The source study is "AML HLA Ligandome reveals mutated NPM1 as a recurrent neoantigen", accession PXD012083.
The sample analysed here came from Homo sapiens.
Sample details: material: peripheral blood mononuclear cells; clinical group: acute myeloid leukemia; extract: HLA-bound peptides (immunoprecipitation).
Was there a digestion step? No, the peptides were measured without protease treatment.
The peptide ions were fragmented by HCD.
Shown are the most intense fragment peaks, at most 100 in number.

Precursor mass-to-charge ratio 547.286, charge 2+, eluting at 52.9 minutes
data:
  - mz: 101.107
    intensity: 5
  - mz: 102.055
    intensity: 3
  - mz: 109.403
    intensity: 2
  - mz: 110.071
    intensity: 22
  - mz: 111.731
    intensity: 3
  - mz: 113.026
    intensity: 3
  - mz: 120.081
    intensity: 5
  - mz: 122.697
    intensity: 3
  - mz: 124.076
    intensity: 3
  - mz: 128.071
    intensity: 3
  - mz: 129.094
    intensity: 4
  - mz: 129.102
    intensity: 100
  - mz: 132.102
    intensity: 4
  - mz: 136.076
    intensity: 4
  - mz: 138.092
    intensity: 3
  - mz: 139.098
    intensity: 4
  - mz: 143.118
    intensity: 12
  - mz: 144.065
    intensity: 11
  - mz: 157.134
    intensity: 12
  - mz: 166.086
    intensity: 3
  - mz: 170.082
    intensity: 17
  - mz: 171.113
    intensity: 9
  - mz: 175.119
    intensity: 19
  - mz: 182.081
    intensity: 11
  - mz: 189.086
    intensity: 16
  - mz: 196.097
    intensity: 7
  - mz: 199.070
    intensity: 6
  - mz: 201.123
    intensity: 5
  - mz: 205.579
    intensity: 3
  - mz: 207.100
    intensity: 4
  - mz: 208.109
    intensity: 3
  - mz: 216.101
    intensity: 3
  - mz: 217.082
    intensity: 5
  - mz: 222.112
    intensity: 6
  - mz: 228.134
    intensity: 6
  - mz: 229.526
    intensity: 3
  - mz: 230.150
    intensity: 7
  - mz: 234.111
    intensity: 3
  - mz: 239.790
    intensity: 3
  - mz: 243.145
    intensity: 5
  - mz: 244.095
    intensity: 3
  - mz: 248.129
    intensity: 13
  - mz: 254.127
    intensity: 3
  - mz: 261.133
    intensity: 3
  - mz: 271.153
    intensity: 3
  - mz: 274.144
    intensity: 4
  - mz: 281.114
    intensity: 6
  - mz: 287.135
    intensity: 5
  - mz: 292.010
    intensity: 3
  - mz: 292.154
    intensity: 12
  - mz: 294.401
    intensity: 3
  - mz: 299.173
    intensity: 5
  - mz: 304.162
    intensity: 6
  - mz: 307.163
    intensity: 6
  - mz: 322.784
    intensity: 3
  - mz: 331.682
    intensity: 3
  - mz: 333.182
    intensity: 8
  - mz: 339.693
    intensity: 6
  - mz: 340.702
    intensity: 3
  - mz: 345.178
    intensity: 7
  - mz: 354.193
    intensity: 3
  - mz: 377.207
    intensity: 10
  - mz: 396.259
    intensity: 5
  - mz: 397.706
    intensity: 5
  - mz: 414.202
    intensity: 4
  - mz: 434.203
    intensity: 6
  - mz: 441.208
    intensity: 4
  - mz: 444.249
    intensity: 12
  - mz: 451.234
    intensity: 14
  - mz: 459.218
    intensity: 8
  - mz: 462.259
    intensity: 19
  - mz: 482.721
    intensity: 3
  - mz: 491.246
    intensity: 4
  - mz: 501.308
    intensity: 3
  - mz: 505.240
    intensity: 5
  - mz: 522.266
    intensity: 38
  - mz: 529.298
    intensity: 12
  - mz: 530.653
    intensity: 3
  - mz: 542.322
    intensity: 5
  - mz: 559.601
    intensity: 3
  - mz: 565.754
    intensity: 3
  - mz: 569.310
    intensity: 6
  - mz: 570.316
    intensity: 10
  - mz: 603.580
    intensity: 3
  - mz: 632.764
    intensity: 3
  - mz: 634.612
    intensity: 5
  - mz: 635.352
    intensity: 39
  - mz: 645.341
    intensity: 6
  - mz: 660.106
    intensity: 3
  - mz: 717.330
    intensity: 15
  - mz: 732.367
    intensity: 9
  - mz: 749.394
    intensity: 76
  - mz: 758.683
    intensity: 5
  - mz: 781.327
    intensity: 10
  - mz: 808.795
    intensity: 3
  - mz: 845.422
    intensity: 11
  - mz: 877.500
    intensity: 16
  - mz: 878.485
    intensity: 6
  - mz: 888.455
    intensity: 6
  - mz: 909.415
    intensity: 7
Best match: DTKNIAFER (confidence 99%)
Mods: none
Molecular formula: C47H76N14O16
Theoretical neutral mass: 1092.5564 Da
Bonds covered: 7 of 8
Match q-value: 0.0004
Source protein: Ankyrin repeat domain-containing protein 13A (ANKRD13A, Q8IZ07)
Protein's organism: Homo sapiens
Neutral mass: 1092.557 Da
Order not fixed by the main ion series: D1-T2
Fragment assignments:
101.107  immonium K
102.055  immonium E
120.081  immonium F
175.119  y1
189.086  a2
199.070  b2-H2O
217.082  b2
287.135  y2-NH3
299.173  int(NIA)
304.162  y2
345.178  b3
434.203  y3-NH3
441.208  b4-H2O
451.234  y3
459.218  b4
505.240  y4-NH3
522.266  y4
635.352  y5
732.367  y6-NH3
749.394  y6
877.500  y7